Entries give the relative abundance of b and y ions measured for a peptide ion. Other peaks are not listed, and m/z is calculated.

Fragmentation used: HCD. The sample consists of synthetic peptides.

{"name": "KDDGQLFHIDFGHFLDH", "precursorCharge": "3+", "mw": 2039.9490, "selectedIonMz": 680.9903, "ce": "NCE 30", "mz_values": [156.077,244.129,271.104,334.661,359.156,363.172,384.188,436.706,471.227,494.220,527.769,531.256,544.236,550.762,585.283,619.291,657.320,658.817,668.315,687.328,692.825,725.337,749.367,755.857,804.389,829.392,841.907,872.405,885.934,899.421,941.448,943.447,956.934,987.432,1054.532,1100.516,1169.559,1237.575,1373.648,1384.643], "intensity_values": [1000,107,475,57,123,22,167,128,528,42,87,195,62,108,299,220,146,36,82,56,86,133,70,175,345,136,150,204,85,163,164,313,353,362,30,213,49,59,15,22], "assignment": ["y1","b2","y2","y5^2+","b3","y6^2+","y3","y7^2+","b8^2+","y8^2+","b9^2+","y4","b5","y9^2+","b10^2+","y10^2+","b6","b11^2+","y5","b12^2+","y11^2+","y6","y12^2+","b13^2+","b7","b14^2+","y14^2+","y7","b15^2+","y15^2+","b8","b16^2+","y16^2+","y8","b9","y9","b10","y10","b12","y11"]}

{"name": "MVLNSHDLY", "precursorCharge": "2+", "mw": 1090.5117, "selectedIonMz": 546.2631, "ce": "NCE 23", "mz_values": [182.081,231.116,295.165,344.200,374.667,399.184,410.192,431.209,455.726,458.243,480.743,545.275,547.251,634.283,682.334,748.326,797.361,861.410,910.445,960.479], "intensity_values": [239,620,29,76,4,74,5,94,97,21,33,6,30,64,10,251,86,1000,241,163], "assignment": ["y1","b2","y2","b3","y6^2+","b7^2+","y3","y7^2+","b8^2+","b4","y8^2+","b5","y4","y5","b6","y6","b7","y7","b8","y8"]}

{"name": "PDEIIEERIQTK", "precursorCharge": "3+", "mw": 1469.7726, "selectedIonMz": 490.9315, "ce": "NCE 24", "mz_values": [147.113,213.087,248.160,323.206,342.130,387.727,452.248,455.214,508.790,565.332,568.298,612.317,629.854,645.404,662.841,687.367,697.340,774.447,903.489,1016.573], "intensity_values": [53,174,42,20,119,287,44,69,173,179,13,17,511,12,13,1000,45,17,51,38], "assignment": ["y1","b2","y2","y5^2+","b3","y6^2+","y7^2+","b4","y8^2+","y9^2+","b5","b10^2+","y10^2+","y5","b11^2+","y11^2+","b6","y6","y7","y8"]}

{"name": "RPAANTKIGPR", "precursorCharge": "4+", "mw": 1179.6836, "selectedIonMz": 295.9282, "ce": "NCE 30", "mz_values": [136.589,175.119,254.161,272.172,285.690,325.198,329.193,336.214,393.235,396.235,442.277,570.372,671.420], "intensity_values": [23,260,613,164,68,941,849,78,67,118,1000,292,128], "assignment": ["y2^2+","y1","b2","y2","y5^2+","b3","y3","y6^2+","y7^2+","b4","y4","y5","y6"]}

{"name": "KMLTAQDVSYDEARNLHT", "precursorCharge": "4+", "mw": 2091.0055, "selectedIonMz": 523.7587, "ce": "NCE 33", "mz_values": [120.066,129.066,257.124,260.143,337.189,356.198,373.227,394.702,402.523,420.720,444.236,474.274,478.233,484.251,487.752,545.312,559.765,569.284,603.281,640.353,652.815,673.370,710.329,711.390,788.397,840.432,955.459,1118.522,1205.555], "intensity_values": [425,75,271,47,44,65,226,68,21,102,19,210,179,42,19,442,285,21,1000,49,165,79,194,55,383,45,104,25,28], "assignment": ["y1","y2^2+","y2","b2","b6^2+","y6^2+","b3","b7^2+","y10^3+","y7^2+","b8^2+","b4","y8^2+","y4","b9^2+","b5","y9^2+","b10^2+","y10^2+","y5","y11^2+","b6","y12^2+","y6","b7","y7","y8","y9","y10"]}

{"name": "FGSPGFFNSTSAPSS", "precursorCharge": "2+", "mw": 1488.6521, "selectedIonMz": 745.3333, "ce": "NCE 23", "mz_values": [106.050,193.082,205.097,290.135,292.129,361.172,446.203,448.204,549.251,593.272,740.340,750.326,854.383,897.395,941.415,1042.463,1129.495,1198.537,1200.532], "intensity_values": [12,28,34,1000,63,79,13,15,26,67,41,27,25,38,18,22,38,42,227], "assignment": ["y1","y2","b2","y3","b3","y4","b5","y5","y6","b6","b7","y8","b8","y9","b9","b10","b11","y12","b12"]}

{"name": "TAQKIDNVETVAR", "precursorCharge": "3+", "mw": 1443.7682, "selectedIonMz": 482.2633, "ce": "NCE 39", "mz_values": [173.092,175.119,223.640,246.156,301.151,345.224,386.203,429.246,435.738,446.272,542.330,572.820,575.315,600.317,657.357,674.383,771.400,788.426,870.468,903.453,999.511,1016.537,1144.632], "intensity_values": [454,768,15,441,103,340,15,90,3,1000,98,18,721,10,84,90,147,84,14,132,21,120,17], "assignment": ["b2","y1","y4^2+","y2","b3","y3","b7^2+","b4","b8^2+","y4","b5","y10^2+","y5","b11^2+","b6","y6","b7","y7","b8","y8","b9","y9","y10"]}